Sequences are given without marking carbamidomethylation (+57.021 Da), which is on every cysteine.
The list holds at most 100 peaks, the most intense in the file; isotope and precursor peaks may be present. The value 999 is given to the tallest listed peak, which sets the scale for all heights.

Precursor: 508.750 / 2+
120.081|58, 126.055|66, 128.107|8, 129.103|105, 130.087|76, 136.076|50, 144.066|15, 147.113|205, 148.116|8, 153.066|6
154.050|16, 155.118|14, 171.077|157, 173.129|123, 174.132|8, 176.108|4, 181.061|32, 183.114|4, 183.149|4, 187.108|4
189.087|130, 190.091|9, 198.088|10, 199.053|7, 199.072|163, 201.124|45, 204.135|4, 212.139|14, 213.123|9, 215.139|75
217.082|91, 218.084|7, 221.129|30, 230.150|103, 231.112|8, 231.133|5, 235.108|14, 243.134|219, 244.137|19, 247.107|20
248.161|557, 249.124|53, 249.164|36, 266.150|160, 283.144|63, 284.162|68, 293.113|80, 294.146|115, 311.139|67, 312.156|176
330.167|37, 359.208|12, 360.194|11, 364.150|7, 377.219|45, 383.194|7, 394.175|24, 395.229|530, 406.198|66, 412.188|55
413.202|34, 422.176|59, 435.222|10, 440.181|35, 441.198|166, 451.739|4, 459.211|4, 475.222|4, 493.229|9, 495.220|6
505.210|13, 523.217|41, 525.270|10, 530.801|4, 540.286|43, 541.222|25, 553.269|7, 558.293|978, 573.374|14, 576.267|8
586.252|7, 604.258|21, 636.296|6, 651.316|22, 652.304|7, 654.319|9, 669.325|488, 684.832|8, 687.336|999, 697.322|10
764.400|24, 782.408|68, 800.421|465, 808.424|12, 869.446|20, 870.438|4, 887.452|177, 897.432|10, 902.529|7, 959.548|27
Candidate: ESLEYFTK
How sure: near certain, 99%
Elemental formula: C47H69N9O16
Monoisotopic mass: 1015.4862 Da
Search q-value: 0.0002
Protein's organism: Trichoplusia ni
Measured neutral mass: 1015.485 Da
Residues the ladder does not order: none
Fragment ions: 120.081 [F immonium], 129.103 [y1-H2O], 130.087 [y1-NH3], 136.076 [Y immonium], 147.113 [y1], 148.116 [y1 M+1], 173.129 [int. SL-CO], 174.132 [int. SL-CO M+1], 183.114 [int. SL-H2O], 189.087 [a2], 190.091 [a2 M+1], 199.072 [b2-H2O], 201.124 [int. SL], 215.139 [int. LE-CO], 217.082 [b2], 218.084 [b2 M+1], 221.129 [int. FT-CO], 230.150 [y2-H2O], 231.112 [int. FT-H2O], 231.133 [y2-NH3], 243.134 [int. LE], 244.137 [int. LE M+1], 248.161 [y2], 249.124 [int. FT], 249.164 [y2 M+1], 283.144 [int. YF-CO], 293.113 [int. EY], 311.139 [int. YF], 312.156 [b3-H2O], 330.167 [b3], 377.219 [y3-H2O], 394.175 [int. YFT-H2O], 395.229 [y3], 406.198 [int. LEY], 412.188 [int. YFT], 435.222 [y7-H2O 2+], 440.181 [int. EYF], 441.198 [b4-H2O], 459.211 [b4], 493.229 [int. SLEY], 540.286 [y4-H2O], 553.269 [int. LEYF], 558.293 [y4], 604.258 [b5-H2O], 669.325 [y5-H2O], 687.336 [y5], 782.408 [y6-H2O], 800.421 [y6], 869.446 [y7-H2O], 887.452 [y7]

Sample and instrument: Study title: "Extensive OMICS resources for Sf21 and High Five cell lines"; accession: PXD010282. The study's record names Spodoptera frugiperda and Trichoplusia ni. Sample details: strain: High Five; material: cells; extract: tryptic peptides, high pH reversed-phase prefractionated; method: MaxQuant Andromeda peak list, HCD FTMS. Digestion of the proteins employed trypsin. Peaks come from MaxQuant's processed lists, in which most multiply charged fragments are given as 1+.